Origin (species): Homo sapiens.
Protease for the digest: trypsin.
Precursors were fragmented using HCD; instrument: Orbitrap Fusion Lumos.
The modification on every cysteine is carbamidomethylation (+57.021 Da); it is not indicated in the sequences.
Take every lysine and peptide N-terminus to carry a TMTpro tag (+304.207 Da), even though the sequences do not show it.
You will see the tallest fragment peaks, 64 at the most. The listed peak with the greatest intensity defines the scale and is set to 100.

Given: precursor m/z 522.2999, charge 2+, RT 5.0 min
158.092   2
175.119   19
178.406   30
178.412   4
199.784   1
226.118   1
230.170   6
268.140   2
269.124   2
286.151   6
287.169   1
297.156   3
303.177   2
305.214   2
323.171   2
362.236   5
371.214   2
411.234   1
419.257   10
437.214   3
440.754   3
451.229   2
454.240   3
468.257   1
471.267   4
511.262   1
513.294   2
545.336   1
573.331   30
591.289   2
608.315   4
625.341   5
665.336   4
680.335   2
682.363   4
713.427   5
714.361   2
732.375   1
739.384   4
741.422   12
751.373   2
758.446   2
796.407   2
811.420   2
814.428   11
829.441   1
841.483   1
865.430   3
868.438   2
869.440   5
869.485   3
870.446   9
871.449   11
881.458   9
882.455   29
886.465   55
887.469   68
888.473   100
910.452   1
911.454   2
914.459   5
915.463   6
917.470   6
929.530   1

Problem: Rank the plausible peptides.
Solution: GGPGPAQR
How sure: near certain, 98%

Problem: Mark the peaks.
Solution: 158.092 [y1-NH3]; 175.119 [y1]; 226.118 [GPA internal]; 286.151 [y2-NH3]; 297.156 [PAQ internal]; 303.177 [y2]; 305.214 [intact tag]; 323.171 [PGPA internal]; 362.236 [b1]; 419.257 [b2]; 451.229 [PGPAQ internal]; 454.240 [y4-NH3]; 471.267 [y4]; 511.262 [y5-NH3]; 513.294 [prec-H2O²⁺]; 545.336 [a4]; 573.331 [b4]; 608.315 [y6-NH3]; 625.341 [y6]; 665.336 [y7-NH3]; 682.363 [y7]; 713.427 [a6]; 741.422 [b6]; 841.483 [a7]; 869.485 [b7]

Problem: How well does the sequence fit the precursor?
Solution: The calculated m/z is 522.2995, so the error is +0.8 ppm.

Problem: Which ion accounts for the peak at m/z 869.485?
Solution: m/z 869.485, ion b7, the first 7 residues (GGPGPAQ), charge 1+.

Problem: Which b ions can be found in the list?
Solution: b1, b2, b4, b6 and b7.

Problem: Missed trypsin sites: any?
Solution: No.